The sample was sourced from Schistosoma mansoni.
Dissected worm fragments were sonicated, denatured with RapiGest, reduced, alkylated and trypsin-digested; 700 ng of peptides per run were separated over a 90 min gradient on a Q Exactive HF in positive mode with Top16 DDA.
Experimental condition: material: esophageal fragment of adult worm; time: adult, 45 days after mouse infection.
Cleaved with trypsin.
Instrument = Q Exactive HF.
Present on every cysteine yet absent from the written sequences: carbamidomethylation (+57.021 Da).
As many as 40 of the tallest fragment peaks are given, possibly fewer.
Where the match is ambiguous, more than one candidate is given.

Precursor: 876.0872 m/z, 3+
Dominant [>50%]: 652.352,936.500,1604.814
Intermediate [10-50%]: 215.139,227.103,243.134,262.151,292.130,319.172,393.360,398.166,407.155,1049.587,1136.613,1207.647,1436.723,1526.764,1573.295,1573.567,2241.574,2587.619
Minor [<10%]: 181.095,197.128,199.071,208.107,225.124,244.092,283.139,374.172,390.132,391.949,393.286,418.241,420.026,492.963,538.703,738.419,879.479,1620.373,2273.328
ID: ELYQDPEFPANDASIGNLPHVSGR
ID confidence: 0.90
Not ruled out: none
Modified residues: none
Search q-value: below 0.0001
Protein match: Calpain catalytic domain-containing protein (A0A5K4F2L7)
Position in protein: 146-169
Order not shown by the fragments: E1-L2, Y3-F8, P9-A10, N11-D12, N17-L18, P19-H20, S22-R24
Ion assignments: a2 at 215.139 | b2-H2O at 225.124 | PE internal at 227.103 | b2 at 243.134 | QD internal at 244.092 | PAN internal at 283.139 | YQ internal at 292.130 | y3 at 319.172 | PEF internal at 374.172 | PAND internal at 398.166 | YQD internal at 407.155 | y4 at 418.241 | y6 at 652.352 | y8 at 879.479 | y9 at 936.500 | y10 at 1049.587 | y11 at 1136.613 | y12 at 1207.647 | y14 at 1436.723 | y16 at 1604.814